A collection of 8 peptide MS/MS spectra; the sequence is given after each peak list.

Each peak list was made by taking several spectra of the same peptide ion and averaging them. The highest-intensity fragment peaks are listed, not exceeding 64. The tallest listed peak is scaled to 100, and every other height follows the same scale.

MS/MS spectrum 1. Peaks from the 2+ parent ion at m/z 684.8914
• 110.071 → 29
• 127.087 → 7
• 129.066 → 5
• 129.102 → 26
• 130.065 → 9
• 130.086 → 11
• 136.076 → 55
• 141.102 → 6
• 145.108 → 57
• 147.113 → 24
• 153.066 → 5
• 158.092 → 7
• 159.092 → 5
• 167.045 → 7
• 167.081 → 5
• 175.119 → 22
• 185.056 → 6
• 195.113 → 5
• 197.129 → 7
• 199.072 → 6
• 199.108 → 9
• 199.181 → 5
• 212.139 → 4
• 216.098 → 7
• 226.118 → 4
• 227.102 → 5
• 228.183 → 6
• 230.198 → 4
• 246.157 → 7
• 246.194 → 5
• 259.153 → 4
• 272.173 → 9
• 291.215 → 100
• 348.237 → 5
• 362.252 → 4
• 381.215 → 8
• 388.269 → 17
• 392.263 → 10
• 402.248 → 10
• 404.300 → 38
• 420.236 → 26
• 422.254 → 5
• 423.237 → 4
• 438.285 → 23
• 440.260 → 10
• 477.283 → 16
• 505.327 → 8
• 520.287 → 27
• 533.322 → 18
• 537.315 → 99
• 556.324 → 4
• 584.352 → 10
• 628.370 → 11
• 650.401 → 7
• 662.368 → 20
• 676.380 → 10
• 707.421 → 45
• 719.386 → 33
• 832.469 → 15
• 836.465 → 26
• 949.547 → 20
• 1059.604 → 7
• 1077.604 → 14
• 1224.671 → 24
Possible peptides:
1. [iTRAQ4plex]-FQLEGIPPAPR (near certain)
Peak annotations: tag ion 145.108; y1-NH3 158.092; y1 175.119; int(PP) 195.113; y2 272.173; b2 420.236; y4-H2O 422.254; y4-NH3 423.237; y4 440.260; a3 505.327; y5-NH3 520.287; b3 533.322; y5 537.315; y6 650.401; b4 662.368; p-NH3²⁺ 676.380; y7 707.421; b5 719.386; b6 832.469; y8 836.465; y9 949.547; y10-H2O 1059.604; y10 1077.604

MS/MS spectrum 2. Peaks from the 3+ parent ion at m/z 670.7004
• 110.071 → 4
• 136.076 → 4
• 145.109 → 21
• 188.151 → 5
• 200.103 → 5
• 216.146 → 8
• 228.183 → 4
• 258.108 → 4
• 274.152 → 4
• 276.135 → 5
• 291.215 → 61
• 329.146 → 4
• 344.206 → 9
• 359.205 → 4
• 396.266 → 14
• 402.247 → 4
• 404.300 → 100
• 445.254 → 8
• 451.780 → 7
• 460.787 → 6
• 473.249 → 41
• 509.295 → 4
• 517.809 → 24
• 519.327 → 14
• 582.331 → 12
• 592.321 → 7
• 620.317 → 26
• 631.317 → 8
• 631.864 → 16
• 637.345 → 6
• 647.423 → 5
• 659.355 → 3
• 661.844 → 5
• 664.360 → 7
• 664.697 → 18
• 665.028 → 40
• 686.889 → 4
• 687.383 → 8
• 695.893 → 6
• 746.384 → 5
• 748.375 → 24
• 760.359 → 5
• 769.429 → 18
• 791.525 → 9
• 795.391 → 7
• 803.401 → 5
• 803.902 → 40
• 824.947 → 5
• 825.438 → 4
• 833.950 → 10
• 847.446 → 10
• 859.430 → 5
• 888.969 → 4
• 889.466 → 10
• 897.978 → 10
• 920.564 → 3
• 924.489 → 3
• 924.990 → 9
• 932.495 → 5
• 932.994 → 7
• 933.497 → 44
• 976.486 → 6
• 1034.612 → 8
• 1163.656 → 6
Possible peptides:
1. [iTRAQ4plex]-AQEFQVENEK[iTRAQ4plex]DIK[iTRAQ4plex] (near certain)
Peak annotations: tag ion 145.109; a1 188.151; b1 216.146; int(QE) 258.108; int(FQ) 276.135; y1 291.215; b2 344.206; y4²⁺ 396.266; int(EK[iTRAQ4plex]) 402.247; y2 404.300; a3 445.254; y5-H2O²⁺ 451.780; y5²⁺ 460.787; b3 473.249; y6-NH3²⁺ 509.295; y6²⁺ 517.809; y3 519.327; y7²⁺ 582.331; a4 592.321; b4 620.317; int(NEK[iTRAQ4plex]D) 631.317; y8²⁺ 631.864; p-H2O³⁺ 664.697; p-NH3³⁺ 665.028; y9-H2O²⁺ 686.889; y9-NH3²⁺ 687.383; y9²⁺ 695.893; b10²⁺ 746.384; b5 748.375; y10²⁺ 769.429; y4 791.525; b11-NH3²⁺ 795.391; b11²⁺ 803.902; y11-H2O²⁺ 824.947; y11-NH3²⁺ 825.438; y11²⁺ 833.950; b6 847.446; y12-H2O²⁺ 888.969; y12-NH3²⁺ 889.466; y12²⁺ 897.978; y5 920.564; b7 976.486; y6 1034.612; y7 1163.656

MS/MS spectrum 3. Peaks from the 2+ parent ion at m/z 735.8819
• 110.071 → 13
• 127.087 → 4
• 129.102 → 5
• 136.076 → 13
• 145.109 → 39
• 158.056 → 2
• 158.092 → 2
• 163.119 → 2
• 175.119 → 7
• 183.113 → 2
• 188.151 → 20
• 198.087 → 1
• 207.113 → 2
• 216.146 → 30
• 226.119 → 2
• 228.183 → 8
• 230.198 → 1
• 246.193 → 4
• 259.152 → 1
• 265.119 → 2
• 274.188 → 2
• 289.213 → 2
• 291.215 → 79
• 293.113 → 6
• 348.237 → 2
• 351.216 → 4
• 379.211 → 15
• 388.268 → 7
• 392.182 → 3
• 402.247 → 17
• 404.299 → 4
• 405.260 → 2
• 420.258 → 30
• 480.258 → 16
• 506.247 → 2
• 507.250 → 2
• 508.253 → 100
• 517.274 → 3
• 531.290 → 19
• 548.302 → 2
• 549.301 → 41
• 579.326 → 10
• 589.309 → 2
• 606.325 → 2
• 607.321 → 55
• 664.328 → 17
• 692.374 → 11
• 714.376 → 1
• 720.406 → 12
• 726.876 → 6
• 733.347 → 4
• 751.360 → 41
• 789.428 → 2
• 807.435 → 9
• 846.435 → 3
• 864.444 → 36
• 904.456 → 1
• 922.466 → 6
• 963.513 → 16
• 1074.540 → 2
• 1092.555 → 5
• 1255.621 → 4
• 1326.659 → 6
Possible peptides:
1. [iTRAQ4plex]-AYEVLSDEEK[iTRAQ4plex] (near certain)
Peak annotations: Imm-Y 136.076; tag ion 145.109; a1 188.151; b1 216.146; int(YE-CO) 265.119; y1-NH3 274.188; y1 291.215; int(YE) 293.113; a2 351.216; b2 379.211; int(YEV) 392.182; y2-H2O 402.247; y2 420.258; a3 480.258; b3 508.253; y3-H2O 531.290; y3 549.301; a4 579.326; b4-H2O 589.309; b4 607.321; y4 664.328; b5 720.406; p-H2O²⁺ 726.876; y5-H2O 733.347; y5 751.360; b6-H2O 789.428; b6 807.435; y6-H2O 846.435; y6 864.444; b7-H2O 904.456; b7 922.466; y7 963.513; y8-H2O 1074.540; y8 1092.555; y9 1255.621

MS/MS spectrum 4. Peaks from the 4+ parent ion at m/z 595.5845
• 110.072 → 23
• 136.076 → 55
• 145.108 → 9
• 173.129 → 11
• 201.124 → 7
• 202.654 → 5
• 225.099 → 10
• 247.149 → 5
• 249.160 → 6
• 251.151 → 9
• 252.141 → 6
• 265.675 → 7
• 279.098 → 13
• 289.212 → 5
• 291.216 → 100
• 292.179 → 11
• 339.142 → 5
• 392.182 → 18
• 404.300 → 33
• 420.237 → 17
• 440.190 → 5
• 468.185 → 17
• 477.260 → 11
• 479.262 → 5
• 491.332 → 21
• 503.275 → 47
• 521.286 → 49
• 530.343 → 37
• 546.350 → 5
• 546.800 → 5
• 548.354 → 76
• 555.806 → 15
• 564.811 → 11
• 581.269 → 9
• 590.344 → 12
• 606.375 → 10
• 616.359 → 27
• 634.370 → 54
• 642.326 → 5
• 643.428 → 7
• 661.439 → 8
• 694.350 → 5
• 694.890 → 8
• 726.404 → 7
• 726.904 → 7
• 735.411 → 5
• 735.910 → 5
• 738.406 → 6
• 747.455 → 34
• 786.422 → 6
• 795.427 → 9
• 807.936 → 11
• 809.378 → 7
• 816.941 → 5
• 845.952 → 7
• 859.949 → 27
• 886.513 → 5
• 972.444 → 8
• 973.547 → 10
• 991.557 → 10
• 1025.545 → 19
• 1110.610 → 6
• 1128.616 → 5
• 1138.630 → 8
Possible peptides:
1. [iTRAQ4plex]-FQTLLYDIIHSNELGSIK[iTRAQ4plex] (near certain)
Peak annotations: Imm-H 110.072; Imm-Y 136.076; tag ion 145.108; int(SI-CO) 173.129; int(SI) 201.124; y2²⁺ 202.654; int(HS) 225.099; int(IH) 251.151; y4-H2O²⁺ 265.675; int(YD) 279.098; y1 291.216; b1 292.179; int(HSN) 339.142; int(LYD) 392.182; y2 404.300; b2 420.237; int(HSNE) 468.185; int(DIIH) 479.262; y3 491.332; b3-H2O 503.275; b3 521.286; y4-H2O 530.343; y4 548.354; y9-H2O²⁺ 555.806; y9²⁺ 564.811; a4 606.375; b4-H2O 616.359; b4 634.370; y5-H2O 643.428; y5 661.439; b10²⁺ 694.890; y12-H2O²⁺ 726.404; y12-NH3²⁺ 726.904; y12²⁺ 735.411; y12²⁺ M+1 735.910; b11²⁺ 738.406; b5 747.455; b12-H2O²⁺ 786.422; b12²⁺ 795.427; y13-H2O²⁺ 807.936; y13²⁺ 816.941; b13²⁺ 859.949; y7-H2O 886.513; y8-H2O 973.547; y8 991.557; b7 1025.545; y9-H2O 1110.610; y9 1128.616; b8 1138.630

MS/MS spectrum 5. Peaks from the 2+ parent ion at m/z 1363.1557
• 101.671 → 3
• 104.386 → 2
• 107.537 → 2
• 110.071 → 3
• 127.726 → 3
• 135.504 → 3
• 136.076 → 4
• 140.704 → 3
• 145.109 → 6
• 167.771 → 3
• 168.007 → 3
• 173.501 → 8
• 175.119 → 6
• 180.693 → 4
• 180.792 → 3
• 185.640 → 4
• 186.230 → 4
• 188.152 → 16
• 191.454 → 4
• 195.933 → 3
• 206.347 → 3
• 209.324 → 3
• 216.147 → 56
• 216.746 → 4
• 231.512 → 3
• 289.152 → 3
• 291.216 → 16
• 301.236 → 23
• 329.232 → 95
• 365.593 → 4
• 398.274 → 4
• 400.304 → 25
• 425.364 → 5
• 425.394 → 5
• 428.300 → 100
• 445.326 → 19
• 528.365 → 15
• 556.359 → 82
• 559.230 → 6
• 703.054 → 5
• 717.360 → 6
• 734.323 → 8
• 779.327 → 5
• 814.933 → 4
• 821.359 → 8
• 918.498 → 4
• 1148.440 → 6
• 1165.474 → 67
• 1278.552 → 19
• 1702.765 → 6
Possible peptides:
1. [iTRAQ4plex]-AIVQPTYNSSEILPSC[Carbamidomethyl]SPSGC[Carbamidomethyl]ASR (very likely)
Peak annotations: Imm-Y 136.076; tag ion 145.109; y1 175.119; a1 188.152; b1 216.147; a2 301.236; b2 329.232; a3 400.304; b3 428.300; a4 528.365; b4 556.359; y7 734.323; y8 821.359; y11-NH3 1148.440; y11 1165.474; y12 1278.552

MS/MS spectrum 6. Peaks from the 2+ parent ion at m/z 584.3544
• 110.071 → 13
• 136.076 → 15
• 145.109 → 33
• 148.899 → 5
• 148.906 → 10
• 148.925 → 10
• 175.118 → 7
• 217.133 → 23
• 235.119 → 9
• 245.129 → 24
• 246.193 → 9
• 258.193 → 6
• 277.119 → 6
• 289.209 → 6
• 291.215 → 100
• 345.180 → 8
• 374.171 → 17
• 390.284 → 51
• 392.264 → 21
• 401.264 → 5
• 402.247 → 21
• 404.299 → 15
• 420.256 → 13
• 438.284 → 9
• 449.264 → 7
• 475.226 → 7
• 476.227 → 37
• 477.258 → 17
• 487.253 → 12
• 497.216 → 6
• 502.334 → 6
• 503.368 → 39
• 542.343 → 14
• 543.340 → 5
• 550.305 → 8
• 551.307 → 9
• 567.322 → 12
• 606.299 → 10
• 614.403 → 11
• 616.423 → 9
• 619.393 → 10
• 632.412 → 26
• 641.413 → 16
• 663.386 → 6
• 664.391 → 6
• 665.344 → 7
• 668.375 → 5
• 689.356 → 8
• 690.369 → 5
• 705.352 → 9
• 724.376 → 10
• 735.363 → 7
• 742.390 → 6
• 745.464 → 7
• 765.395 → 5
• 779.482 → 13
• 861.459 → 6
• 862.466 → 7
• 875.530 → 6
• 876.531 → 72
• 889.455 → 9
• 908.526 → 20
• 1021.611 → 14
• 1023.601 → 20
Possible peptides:
1. [iTRAQ4plex]-FPFEIVK[iTRAQ4plex] (near certain)
Peak annotations: tag ion 145.109; y1 291.215; int(PFE) 374.171; y2 390.284; int(PFEI) 487.253; y3 503.368; y4-H2O 614.403; y4 632.412; b4 665.344; y5 779.482; y6 876.531

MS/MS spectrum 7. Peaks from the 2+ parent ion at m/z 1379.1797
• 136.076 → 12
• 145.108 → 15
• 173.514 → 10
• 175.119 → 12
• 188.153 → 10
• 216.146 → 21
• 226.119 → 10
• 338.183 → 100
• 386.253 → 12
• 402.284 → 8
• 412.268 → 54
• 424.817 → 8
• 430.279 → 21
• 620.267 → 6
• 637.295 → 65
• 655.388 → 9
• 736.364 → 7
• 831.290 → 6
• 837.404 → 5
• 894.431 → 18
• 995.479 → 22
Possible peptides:
1. [iTRAQ4plex]-ALTPQC[Carbamidomethyl]GSGEDLYILTGTVPSDYR (very likely)
Peak annotations: Imm-Y 136.076; tag ion 145.108; y1 175.119; a1 188.153; b1 216.146; int(PQ) 226.119; y2 338.183; a3 402.284; b3-H2O 412.268; b3 430.279; y5-NH3 620.267; y5 637.295; b5 655.388; y6 736.364; y7 837.404; y8 894.431; y9 995.479

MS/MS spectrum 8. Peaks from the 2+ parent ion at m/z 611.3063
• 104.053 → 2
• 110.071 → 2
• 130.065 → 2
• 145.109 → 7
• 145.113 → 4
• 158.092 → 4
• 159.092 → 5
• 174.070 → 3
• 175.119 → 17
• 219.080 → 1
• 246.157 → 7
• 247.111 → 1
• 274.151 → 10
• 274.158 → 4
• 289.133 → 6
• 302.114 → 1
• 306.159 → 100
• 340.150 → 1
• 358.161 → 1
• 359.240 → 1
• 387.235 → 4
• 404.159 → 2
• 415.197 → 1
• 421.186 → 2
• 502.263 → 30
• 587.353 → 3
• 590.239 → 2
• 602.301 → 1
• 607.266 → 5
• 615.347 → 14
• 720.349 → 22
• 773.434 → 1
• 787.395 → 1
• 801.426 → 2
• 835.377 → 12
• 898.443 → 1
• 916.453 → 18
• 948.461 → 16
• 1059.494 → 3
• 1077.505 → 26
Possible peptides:
1. [iTRAQ4plex]-EIDLWDMR (near certain)
Peak annotations: Imm-M 104.053; tag ion 145.109; y1-NH3 158.092; Imm-W 159.092; y1 175.119; a1 246.157; b1 274.151; y2-NH3 289.133; int(WD) 302.114; y2 306.159; a2 359.240; b2 387.235; y3-NH3 404.159; int(DLW) 415.197; y3 421.186; b3 502.263; a4 587.353; y4-NH3 590.239; p-H2O²⁺ 602.301; y4 607.266; b4 615.347; y5 720.349; a5 773.434; b5 801.426; y6 835.377; b6-H2O 898.443; b6 916.453; y7 948.461

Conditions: The sample was taken from Plasmodium falciparum. Note that fragmentation was by HCD.